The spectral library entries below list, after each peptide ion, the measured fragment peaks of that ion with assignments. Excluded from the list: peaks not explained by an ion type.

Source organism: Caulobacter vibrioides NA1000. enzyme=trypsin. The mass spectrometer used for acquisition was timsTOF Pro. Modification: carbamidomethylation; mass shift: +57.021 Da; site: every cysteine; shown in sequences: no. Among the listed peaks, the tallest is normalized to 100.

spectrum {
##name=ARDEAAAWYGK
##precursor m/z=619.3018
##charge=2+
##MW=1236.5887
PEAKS
- (204.132 : 2) <y2+>
- (307.647 : 1) <b6++>
- (367.197 : 6) <y3+>
- (472.216 : 2) <b4+>
- (543.261 : 1) <b5+>
- (553.279 : 3) <y4+>
- (614.287 : 2) <b6+>
- (657.327 : 6) <a7+>
- (668.291 : 1) <b7-NH3+>
- (685.326 : 15) <b7+>
- (695.347 : 2) <y6+>
- (766.402 : 2) <y7+>
- (843.410 : 8) <a8+>
- (871.407 : 12) <b8+>
- (1034.465 : 2) <b9+>
- (1237.594 : 100) <prec+>
}
Certainty: almost certain

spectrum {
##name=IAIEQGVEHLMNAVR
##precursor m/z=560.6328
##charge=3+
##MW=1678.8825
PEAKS
- (298.213 : 7) <b3+>
- (459.269 : 20) <y4+>
- (554.782 : 7) <y10-NH3++>
- (563.297 : 38) <y10++>
- (590.301 : 15) <y5+>
- (627.322 : 30) <y11++>
- (682.839 : 16) <y12-H2O++>
- (703.389 : 13) <y6+>
- (775.403 : 7) <y14-NH3++>
- (840.451 : 29) <b8+>
- (969.490 : 23) <y8+>
- (1235.627 : 33) <y11-H2O+>
- (1382.683 : 56) <y12+>
- (1495.774 : 100) <y13+>
- (1566.801 : 80) <y14+>
}
Certainty: almost certain

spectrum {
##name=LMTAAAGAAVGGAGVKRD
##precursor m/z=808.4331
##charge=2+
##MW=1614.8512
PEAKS
- (318.183 : 13) <a3+>
- (346.183 : 29) <b3+>
- (399.207 : 32) <b4-H2O+>
- (417.224 : 11) <b4+>
- (418.248 : 14) <y3+>
- (470.243 : 20) <b5-H2O+>
- (557.310 : 17) <y5-NH3+>
- (559.282 : 20) <b6+>
- (574.332 : 13) <y5+>
- (669.342 : 14) <b8-H2O+>
- (686.372 : 62) <y16++>
- (702.377 : 23) <y7+>
- (740.380 : 15) <b9-H2O+>
- (751.899 : 11) <y17++>
- (758.395 : 100) <b9+>
- (841.456 : 13) <y9-NH3+>
- (858.477 : 60) <y9+>
- (929.504 : 46) <y10+>
- (1000.560 : 16) <y11+>
- (1057.570 : 82) <y12+>
- (1128.604 : 61) <y13+>
- (1199.653 : 41) <y14+>
- (1270.680 : 15) <y15+>
}
Certainty: almost certain

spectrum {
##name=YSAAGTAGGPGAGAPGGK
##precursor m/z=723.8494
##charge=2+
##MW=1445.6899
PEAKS
- (233.091 : 17) <b2-H2O+>
- (251.098 : 21) <b2+>
- (261.155 : 10) <y3+>
- (269.124 : 8) <internal-GGPG>
- (304.129 : 12) <b3-H2O+>
- (322.134 : 13) <b3+>
- (358.211 : 100) <y4+>
- (486.269 : 22) <y6+>
- (551.245 : 15) <b6+>
- (598.802 : 24) <y16++>
- (604.275 : 58) <b7-H2O+>
- (622.280 : 14) <b7+>
- (633.303 : 10) <y17-H2O++>
- (711.372 : 39) <y9+>
- (714.841 : 7) <prec-H2O++>
- (768.398 : 24) <y10+>
- (825.421 : 74) <y11+>
- (872.392 : 14) <b11-H2O+>
- (896.458 : 62) <y12+>
- (997.507 : 16) <y13+>
- (1054.516 : 40) <y14+>
- (1071.486 : 20) <b14-H2O+>
- (1089.489 : 17) <b14+>
- (1107.553 : 7) <y15-H2O+>
- (1125.560 : 22) <y15+>
- (1178.576 : 29) <y16-H2O+>
- (1196.592 : 8) <y16+>
}
Certainty: almost certain